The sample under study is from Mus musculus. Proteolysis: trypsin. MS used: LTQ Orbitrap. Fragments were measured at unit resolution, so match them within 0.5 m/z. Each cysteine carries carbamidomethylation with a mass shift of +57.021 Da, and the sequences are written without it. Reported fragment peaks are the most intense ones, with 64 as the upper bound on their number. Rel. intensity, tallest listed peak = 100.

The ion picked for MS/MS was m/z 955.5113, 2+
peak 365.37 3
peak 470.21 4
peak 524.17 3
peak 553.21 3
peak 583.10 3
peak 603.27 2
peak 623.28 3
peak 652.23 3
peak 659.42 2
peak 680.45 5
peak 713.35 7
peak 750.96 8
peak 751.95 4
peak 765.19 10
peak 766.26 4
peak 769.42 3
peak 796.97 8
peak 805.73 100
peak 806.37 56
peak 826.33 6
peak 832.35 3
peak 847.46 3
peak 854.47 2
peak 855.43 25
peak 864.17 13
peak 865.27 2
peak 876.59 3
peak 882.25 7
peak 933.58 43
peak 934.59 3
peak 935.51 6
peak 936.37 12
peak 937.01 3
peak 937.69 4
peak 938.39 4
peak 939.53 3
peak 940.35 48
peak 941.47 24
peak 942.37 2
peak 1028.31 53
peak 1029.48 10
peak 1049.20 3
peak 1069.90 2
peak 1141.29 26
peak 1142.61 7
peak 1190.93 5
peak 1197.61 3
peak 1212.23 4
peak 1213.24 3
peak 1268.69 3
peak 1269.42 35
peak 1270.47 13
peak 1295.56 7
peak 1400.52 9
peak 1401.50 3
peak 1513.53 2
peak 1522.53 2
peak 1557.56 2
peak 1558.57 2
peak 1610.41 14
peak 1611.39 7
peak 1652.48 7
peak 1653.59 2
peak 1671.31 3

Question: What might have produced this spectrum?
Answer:
1) VTVPLMGAISDLCEALSK(+6) (prob. 99%)

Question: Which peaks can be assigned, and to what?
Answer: 553.21 is y5; 713.35 is y6; 826.33 is y7; 1028.31 is y9; 1141.29 is y10; 1269.42 is y12; 1400.52 is y13; 1513.53 is y14; 1610.41 is y15; 805.73 is y15^2; 855.43 is y16^2; 769.42 is b8; 882.25 is b9; 1197.61 is b12; 1557.56 is b15; 623.28 is b6-H2O; 864.17 is b9-H2O; 865.27 is b9-H2O iso1; 1029.48 is y9 iso1; 1270.47 is y12 iso1; 1401.50 is y13 iso1; 1558.57 is b15 iso1; 1611.39 is y15 iso1

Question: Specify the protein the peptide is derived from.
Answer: Ubiquitin carboxyl-terminal hydrolase 4 (Usp4, P35123), residues 507 to 524.